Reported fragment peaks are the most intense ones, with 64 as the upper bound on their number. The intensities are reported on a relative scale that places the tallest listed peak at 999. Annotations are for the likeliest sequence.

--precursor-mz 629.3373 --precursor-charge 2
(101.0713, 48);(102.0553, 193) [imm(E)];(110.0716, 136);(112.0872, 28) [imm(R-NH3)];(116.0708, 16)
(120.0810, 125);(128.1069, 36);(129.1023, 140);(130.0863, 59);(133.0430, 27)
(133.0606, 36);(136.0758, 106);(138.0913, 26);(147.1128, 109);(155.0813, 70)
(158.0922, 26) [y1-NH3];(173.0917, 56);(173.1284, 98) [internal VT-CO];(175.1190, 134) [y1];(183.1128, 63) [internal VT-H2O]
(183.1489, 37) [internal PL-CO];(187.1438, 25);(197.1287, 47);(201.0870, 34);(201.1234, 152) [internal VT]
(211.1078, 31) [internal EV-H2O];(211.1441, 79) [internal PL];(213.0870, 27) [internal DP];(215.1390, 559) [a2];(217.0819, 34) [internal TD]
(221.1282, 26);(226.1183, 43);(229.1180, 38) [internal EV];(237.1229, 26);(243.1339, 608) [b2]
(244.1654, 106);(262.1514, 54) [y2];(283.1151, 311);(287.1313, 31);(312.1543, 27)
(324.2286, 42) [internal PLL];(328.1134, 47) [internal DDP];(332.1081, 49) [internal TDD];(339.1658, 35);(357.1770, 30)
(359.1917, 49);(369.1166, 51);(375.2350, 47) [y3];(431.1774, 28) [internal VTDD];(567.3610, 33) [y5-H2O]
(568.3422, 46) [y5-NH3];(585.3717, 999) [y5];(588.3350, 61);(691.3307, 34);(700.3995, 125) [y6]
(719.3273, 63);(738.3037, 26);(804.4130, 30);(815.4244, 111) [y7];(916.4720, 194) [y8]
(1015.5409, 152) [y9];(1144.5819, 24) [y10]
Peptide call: LEVTDDPLLSR [99%]
Mods: none; Formula: C54H92N14O20; Intensity explained: 67%; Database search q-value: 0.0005; Species: Rattus norvegicus; Precursor neutral mass: 1256.660 Da; Stretches of unproven order: P7-L8

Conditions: Organism of origin: Rattus norvegicus. Sample conditions: method: nanoLC-MS/MS, data-dependent acquisition, label-free. The enzyme used for digestion was trypsin.